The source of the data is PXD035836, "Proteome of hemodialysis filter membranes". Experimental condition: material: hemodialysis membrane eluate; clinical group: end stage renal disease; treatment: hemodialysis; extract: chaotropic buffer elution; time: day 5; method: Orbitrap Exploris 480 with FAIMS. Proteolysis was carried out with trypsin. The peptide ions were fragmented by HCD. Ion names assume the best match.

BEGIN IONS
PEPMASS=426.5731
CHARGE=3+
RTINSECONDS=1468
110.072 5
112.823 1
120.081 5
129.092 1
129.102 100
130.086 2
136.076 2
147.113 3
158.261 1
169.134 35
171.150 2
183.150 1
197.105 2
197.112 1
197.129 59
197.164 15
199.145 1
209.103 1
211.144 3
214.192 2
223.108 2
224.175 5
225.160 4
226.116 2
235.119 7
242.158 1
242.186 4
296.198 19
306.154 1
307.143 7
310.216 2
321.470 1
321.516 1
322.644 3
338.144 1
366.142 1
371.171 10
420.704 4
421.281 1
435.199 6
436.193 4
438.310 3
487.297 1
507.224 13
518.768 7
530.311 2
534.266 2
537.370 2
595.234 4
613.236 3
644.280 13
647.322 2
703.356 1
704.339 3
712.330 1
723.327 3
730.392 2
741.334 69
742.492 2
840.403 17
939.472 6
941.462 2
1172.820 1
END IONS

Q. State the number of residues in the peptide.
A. 11 residues long.

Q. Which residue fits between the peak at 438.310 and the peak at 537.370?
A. Gap of 99.060 observed, consistent with residue mass 99.068 for valine (V).

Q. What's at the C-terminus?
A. Lysine, symbol K.

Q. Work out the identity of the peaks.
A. 147.113 is y1+; 307.143 is y2+; 507.224 is y4+; 644.280 is y5+; 322.644 is y5++; 741.334 is y6+; 371.171 is y6++; 840.403 is y7+; 420.704 is y7++; 939.472 is y8+; 518.768 is y9++; 242.186 is b2+; 438.310 is b4+; 537.370 is b5+; 129.102 is y1-H2O+; 130.086 is y1-NH3+; 723.327 is y6-H2O+; 224.175 is b2-H2O+; 225.160 is b2-NH3+; 421.281 is b4-NH3+; 211.144 is b4-NH3++; 214.192 is a2+; 296.198 is internal PVV; 306.154 is internal PHA; 338.144 is internal HAE; 435.199 is internal PHAE; 530.311 is internal PVVPH; 110.072 is imm H

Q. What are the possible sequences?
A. KLPVVPHAEC[Carbamidomethyl]K (0.99)

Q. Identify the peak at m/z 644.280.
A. m/z 644.280 = y5+; the last 5 residues (HAECK), charge 1+.